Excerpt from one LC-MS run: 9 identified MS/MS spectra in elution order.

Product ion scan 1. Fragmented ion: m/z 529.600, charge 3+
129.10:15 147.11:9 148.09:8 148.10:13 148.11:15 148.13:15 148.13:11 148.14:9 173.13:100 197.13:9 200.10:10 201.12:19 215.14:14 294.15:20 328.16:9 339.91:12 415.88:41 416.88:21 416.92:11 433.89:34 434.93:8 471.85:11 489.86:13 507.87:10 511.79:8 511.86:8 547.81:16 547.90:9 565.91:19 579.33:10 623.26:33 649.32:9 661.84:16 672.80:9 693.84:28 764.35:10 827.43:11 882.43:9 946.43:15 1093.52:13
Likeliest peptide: TVAQQIHGTEIDM[Oxidation]K (prob. 90%)
Chemical formula: C66H111N19O24S; Protein: Guanylate cyclase soluble subunit beta-1 (GUCY1B1, Q02153); Residues: 152-165; Stretches of unproven order: T1-V2, A3-I6, H7-D12
Fragment matches:
y1-H2O: 129.10
y1: 147.11
a2: 173.13
b2: 201.12
y2: 294.15
int(AQQ): 328.16
y11-H2O++: 649.32
y12-CH4SO++: 661.84
y12++: 693.84
y8-CH4SO: 882.43
y8: 946.43

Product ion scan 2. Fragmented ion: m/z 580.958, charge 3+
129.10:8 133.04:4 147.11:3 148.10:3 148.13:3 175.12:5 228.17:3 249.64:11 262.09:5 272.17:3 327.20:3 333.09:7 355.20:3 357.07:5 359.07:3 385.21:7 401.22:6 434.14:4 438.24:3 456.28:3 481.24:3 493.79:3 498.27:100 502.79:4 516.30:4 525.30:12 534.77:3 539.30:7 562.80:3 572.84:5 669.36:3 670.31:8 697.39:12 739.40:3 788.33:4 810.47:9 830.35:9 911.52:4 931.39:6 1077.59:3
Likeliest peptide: VKVEPSGITC[Carbamidomethyl]GDPPER (prob. 99%)
Chemical formula: C73H121N21O26S; Protein: Netrin-G2 (NTNG2, Q96CW9); Residues: 52-67; Stretches of unproven order: V1-K2, V3-E4, P5-G7, G11-D12, P14-E15
Fragment matches:
immonium C(cam): 133.04
y1: 175.12
b2: 228.17
y4++: 249.64
int(TC[Carbamidomethyl]): 262.09
int(C[Carbamidomethyl]GD): 333.09
int(PSGI): 355.20
y3: 401.22
int(TC[Carbamidomethyl]GD): 434.14
b4: 456.28
y4-NH3: 481.24
y4: 498.27
y6: 670.31
b7: 697.39
b8: 810.47
y7: 830.35
b9: 911.52
y8: 931.39

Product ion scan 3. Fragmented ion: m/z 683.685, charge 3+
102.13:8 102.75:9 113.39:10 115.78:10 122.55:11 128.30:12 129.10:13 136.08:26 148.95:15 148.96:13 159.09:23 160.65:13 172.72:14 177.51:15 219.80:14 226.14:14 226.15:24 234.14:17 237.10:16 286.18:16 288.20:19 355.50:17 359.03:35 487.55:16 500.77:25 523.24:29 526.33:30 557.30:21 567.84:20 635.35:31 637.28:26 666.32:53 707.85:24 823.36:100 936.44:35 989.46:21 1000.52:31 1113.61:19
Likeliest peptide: KPPPSQPPGNIIWNSSDSK (prob. 90%)
Chemical formula: C91H141N25O29; Protein: Contactin-4 (CNTN4, Q8IWV2); Residues: 898-916; Stretches of unproven order: K1-P2, P3-Q6, P7-N10, S15-D17, S18-K19
Fragment matches:
y1-H2O: 129.10
immonium W: 159.09
b2: 226.15
y2: 234.14
b10++: 500.77
y5: 523.24
b11++: 557.30
b6: 635.35
y6: 637.28
y13++: 707.85
y7: 823.36
y8: 936.44
b10: 1000.52
b11: 1113.61

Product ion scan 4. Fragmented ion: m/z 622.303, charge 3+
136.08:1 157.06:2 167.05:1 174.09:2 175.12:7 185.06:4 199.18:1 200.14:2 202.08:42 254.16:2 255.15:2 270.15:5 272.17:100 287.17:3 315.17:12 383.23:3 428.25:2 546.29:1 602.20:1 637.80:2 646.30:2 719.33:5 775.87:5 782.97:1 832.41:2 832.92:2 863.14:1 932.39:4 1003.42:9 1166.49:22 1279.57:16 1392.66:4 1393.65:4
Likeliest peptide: SNILYAGNDRWTSDPR (prob. 90%)
Chemical formula: C80H121N25O27; Protein: IgLON family member 5 (IGLON5, A6NGN9); Residues: 69-84; Stretches of unproven order: S1-N2, A6-D14
Fragment matches:
immonium Y: 136.08
a2: 174.09
y1: 175.12
b2-NH3: 185.06
b2: 202.08
y2-H2O: 254.16
y2-NH3: 255.15
y2: 272.17
a3: 287.17
b3: 315.17
b4: 428.25
y11++: 637.80
y12++: 719.33
y13++: 775.87
y14++: 832.41
y14++ iso1: 832.92

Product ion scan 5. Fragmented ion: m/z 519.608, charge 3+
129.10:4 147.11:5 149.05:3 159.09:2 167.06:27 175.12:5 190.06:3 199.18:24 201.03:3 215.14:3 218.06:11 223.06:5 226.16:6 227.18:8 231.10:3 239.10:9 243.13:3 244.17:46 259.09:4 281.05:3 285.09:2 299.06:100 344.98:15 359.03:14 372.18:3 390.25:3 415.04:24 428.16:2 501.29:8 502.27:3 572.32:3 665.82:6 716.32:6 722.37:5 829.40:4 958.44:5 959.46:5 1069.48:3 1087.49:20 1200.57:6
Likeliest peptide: LLEEIC[Carbamidomethyl]NLGRDPK (prob. 99%)
Chemical formula: C66H113N19O22S; Protein: E3 ubiquitin-protein ligase HUWE1 (HUWE1, Q7Z6Z7); Residues: 684-696; Stretches of unproven order: E3-I5, C6-L8, G9-D11
Fragment matches:
y1-H2O: 129.10
y1: 147.11
a2: 199.18
y2-H2O: 226.16
b2: 227.18
y2: 244.17
int(LEE): 372.18
y5: 572.32
y11++: 665.82
y12++: 722.37
y8: 959.46

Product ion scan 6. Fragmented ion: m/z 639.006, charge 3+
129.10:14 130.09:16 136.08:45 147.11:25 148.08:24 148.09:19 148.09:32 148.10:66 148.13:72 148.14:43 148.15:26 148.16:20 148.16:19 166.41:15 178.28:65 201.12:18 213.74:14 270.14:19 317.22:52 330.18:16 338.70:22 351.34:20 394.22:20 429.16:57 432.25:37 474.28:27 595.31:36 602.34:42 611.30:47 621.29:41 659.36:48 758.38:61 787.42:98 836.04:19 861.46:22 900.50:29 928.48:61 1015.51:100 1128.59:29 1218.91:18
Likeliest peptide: GRLFQGQLSGLYYDGLK (prob. 99%)
Chemical formula: C88H135N23O25; Protein: Neurexin-3 (NRXN3, Q9Y4C0); Residues: 1226-1242; Stretches of unproven order: G1-F4, G10-L11, G15-L16
Fragment matches:
y1-H2O: 129.10
y1-NH3: 130.09
immonium Y: 136.08
y1: 147.11
int(LS): 201.12
y3: 317.22
b6++: 330.18
b7++: 394.22
y4: 432.25
b4: 474.28
y5: 595.31
b5: 602.34
b6: 659.36
y6: 758.38
b7: 787.42
b8: 900.50
y8: 928.48
y9: 1015.51
y10: 1128.59

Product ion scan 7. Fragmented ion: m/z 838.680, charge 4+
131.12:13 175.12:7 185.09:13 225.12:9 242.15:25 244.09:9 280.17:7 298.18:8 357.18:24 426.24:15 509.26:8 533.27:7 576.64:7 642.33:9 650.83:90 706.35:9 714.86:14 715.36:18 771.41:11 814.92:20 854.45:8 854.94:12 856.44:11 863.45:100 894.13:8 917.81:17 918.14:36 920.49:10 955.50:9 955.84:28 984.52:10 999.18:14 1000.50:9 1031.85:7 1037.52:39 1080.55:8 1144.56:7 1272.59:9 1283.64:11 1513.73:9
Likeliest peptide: LQDMLANLRDVDELPSLQPSVGSPSRPSSSR (prob. 99%)
Chemical formula: C140H235N43O50S; Protein: Striatin (STRN, O43815); Residues: 354-384; Stretches of unproven order: L1-Q2, N7-D12, P19-V21, G22-R26, P27-S30
Fragment matches:
y1: 175.12
int(PS): 185.09
b2-NH3: 225.12
b2: 242.15
int(QD): 244.09
int(LPS-H2O): 280.17
int(LPS): 298.18
b3: 357.18
int(PSLQ): 426.24
y10++: 509.26
y5: 533.27
y13-NH3++: 642.33
y13++: 650.83
y14-NH3++: 706.35
y14++: 714.86
y14++ iso1: 715.36
y15++: 771.41
y16++: 814.92
y17-H2O++: 854.45
y17-NH3++: 854.94
y17++: 863.45
y25+++: 894.13
y26+++: 917.81
y26+++ iso1: 918.14
y27+++: 955.50
y27+++ iso1: 955.84
y19++: 984.52
y28+++: 999.18
y29+++: 1037.52
y13-NH3: 1283.64
b13: 1513.73

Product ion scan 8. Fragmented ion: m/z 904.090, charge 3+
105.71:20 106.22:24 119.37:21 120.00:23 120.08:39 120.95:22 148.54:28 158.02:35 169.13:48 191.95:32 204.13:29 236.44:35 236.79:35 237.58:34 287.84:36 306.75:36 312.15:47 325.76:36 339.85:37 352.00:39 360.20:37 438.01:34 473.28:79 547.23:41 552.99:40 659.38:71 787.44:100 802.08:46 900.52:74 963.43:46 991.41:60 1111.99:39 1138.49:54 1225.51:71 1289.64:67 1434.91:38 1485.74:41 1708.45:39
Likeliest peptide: YDRPQDSEFSPVDNC[Carbamidomethyl]LQSVLGQR (prob. 90%)
Chemical formula: C114H176N34O41S; Protein: Striatin-interacting protein 2 (STRIP2, Q9ULQ0); Residues: 779-801; Stretches of unproven order: Y1-E8, P11-V12, D13-C15, S18-V19, G21-R23
Fragment matches:
immonium F: 120.08
int(PVD): 312.15
y3: 360.20
y4: 473.28
y6: 659.38
y7: 787.44
y8: 900.52
b8: 991.41
b9: 1138.49
b10: 1225.51
y11: 1289.64
y13: 1485.74

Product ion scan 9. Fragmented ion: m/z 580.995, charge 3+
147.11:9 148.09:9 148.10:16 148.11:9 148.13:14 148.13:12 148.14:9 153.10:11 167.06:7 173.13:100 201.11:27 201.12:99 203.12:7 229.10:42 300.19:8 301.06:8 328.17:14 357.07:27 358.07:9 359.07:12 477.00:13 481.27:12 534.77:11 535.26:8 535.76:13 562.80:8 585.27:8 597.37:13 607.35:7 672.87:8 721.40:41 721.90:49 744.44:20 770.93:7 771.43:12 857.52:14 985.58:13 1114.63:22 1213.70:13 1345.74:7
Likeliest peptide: ALVPM[Oxidation]VEQLFSHLLK (prob. 90%)
Chemical formula: C81H133N19O21S; Protein: Huntingtin (HTT, P42858); Residues: 1133-1147; Stretches of unproven order: A1-M5, S11-L14
Fragment matches:
y1: 147.11
y5: 597.37
y10++: 607.35
y6: 744.44
y7: 857.52
y8: 985.58
y9: 1114.63
y10: 1213.70

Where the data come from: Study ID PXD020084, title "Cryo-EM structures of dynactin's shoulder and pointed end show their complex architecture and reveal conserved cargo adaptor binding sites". Organism(s): Homo sapiens. Structural study of the dynactin complex combining cryo-EM with crosslinking mass spectrometry to build models of the shoulder and pointed end. Purified dynactin was crosslinked with BS3, digested, and crosslinked peptides were enriched by strong cation exchange and size exclusion chromatography fractionation before LC-MS/MS; crosslinks support subunit assignment. Conditions of this sample: run type: fraction series; material: purified dynactin complex from brain; treatment: BS3 crosslinking; dose: 1.5 mM BS3; time: 2 hours crosslinking at 4 °C; extract: strong cation exchange crosslink enrichment; fraction: SCX fractions 16-17. The enzyme used for digestion was trypsin. Instrument for these spectra: Orbitrap Fusion Lumos.